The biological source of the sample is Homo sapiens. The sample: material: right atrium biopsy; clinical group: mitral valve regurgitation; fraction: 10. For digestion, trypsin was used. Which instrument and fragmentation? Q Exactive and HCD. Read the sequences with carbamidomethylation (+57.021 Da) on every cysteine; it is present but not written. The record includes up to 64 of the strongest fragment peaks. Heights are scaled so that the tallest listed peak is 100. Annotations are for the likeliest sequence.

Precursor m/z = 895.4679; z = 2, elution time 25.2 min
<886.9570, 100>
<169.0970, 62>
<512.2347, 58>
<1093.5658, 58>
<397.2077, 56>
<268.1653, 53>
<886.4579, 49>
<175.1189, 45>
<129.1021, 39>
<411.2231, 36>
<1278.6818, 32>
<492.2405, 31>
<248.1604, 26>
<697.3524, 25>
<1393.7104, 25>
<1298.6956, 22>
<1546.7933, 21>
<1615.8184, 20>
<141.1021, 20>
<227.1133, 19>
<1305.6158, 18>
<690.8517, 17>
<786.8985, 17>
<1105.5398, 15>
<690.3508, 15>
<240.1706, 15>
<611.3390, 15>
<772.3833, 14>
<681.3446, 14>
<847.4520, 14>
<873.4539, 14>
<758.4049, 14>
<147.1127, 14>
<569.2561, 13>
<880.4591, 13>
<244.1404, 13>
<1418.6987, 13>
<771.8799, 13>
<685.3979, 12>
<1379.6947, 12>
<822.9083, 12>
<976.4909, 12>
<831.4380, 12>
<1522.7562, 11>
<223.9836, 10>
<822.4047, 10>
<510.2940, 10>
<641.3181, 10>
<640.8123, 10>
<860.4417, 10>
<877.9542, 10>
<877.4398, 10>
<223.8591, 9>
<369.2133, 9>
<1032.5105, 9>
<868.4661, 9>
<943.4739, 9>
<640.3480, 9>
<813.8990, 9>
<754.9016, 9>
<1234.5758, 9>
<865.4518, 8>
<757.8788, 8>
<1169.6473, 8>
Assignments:
y1	175.1189
y4	492.2405
y7	847.4520
y8	976.4909
y9	1105.5398
y10	1234.5758
y11	1305.6158
y12	1418.6987
y13	1546.7933
b2	244.1404
b6	685.3979
b8	943.4739
b10	1169.6473
b11	1298.6956
b14	1615.8184
b2-NH3	227.1133
p-H2O^2+	886.4579
p-NH3^2+	886.9570
Match: SRKLAEQ(+0.98)ELIETSER
How sure: firm
Monoisotopic mass: 1788.9218 Da
Error: -0.3 ppm
Intensity explained: 33%
Bonds covered: 10 of 14
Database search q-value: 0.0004